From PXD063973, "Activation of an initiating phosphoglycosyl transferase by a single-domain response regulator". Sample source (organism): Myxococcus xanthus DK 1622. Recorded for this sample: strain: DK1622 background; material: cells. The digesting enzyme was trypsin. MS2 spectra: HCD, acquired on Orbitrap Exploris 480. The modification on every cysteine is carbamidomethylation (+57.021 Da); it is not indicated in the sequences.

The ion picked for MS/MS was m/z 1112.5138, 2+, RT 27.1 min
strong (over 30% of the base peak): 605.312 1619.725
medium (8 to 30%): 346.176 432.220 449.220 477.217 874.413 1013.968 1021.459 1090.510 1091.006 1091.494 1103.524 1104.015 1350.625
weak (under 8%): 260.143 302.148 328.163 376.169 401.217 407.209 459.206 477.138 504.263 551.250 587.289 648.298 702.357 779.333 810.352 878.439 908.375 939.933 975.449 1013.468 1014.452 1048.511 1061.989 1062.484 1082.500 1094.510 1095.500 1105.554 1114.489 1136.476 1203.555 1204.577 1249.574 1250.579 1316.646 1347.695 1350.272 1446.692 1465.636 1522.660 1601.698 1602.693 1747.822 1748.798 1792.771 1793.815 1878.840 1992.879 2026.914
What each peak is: 432.22 y4, 648.30 y6, 779.33 y7, 908.38 y8, 1021.46 y9, 1136.48 y10, 1249.57 y11, 1350.63 y12, 1465.64 y13, 1522.66 y14, 1619.73 y15, 810.35 y15 2+, 1747.82 y16, 1878.84 y17, 939.93 y17 2+, 1013.47 y18 2+, 1061.99 y19 2+, 346.18 b3, 477.22 b4, 605.31 b5, 702.36 b6, 874.41 b8, 975.45 b9, 1203.56 b11, 1316.65 b12, 1992.88 b18, 1601.70 y15-H2O, 1602.69 y15-NH3, 328.16 b3-H2O, 459.21 b4-H2O, 449.22 a4, 1103.52 prec-H2O 2+, 1104.02 prec-NH3 2+, 260.14 internal MK, 376.17 internal PFM, 407.21 internal FMK, 504.26 internal PFMK, 1013.97 y18 2+ M+1, 1062.48 y19 2+ M+1, 1250.58 y11 M+1
Peptide candidates:
1. TPFMKPGDTIDIEMTDAEGR (confidence 99%)
Mods: none | Elemental formula: C94H150N24O34S2 | Share of listed intensity explained: 83% | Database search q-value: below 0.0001 | Source protein: Fumarylacetoacetate hydrolase (MXAN_6349, Q1CYQ0) | Residues: 293-312 | Taxon: Myxococcus xanthus